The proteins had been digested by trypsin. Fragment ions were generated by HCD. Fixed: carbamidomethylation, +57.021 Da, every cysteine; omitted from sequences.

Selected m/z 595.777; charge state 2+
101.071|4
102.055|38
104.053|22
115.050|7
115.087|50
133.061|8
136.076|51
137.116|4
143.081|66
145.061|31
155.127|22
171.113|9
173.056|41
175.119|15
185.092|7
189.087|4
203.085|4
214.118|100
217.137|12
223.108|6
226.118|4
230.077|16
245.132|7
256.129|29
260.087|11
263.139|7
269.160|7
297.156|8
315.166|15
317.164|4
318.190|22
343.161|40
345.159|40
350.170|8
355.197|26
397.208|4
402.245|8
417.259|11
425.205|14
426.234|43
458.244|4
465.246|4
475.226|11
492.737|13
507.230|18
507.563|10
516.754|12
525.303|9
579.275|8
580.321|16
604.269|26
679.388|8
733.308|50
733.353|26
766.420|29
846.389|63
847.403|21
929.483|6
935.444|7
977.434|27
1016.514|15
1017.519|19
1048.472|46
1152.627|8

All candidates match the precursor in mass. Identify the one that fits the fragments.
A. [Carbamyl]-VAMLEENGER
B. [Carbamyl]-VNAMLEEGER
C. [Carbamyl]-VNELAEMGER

[Carbamyl]-VAMLEENGER, listed as A.

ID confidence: confident, 99%
Fragment matches: 102.055 -> imm. E | 104.053 -> imm. M | 115.087 -> a1 | 143.081 -> b1 | 175.119 -> y1 | 203.085 -> internal AM | 214.118 -> b2 | 217.137 -> internal ML-CO | 245.132 -> internal ML | 317.164 -> a3 | 345.159 -> b3 | 458.244 -> b4 | 475.226 -> y4 | 604.269 -> y5 | 733.308 -> y6 | 846.389 -> y7 | 977.434 -> y8 | 1048.472 -> y9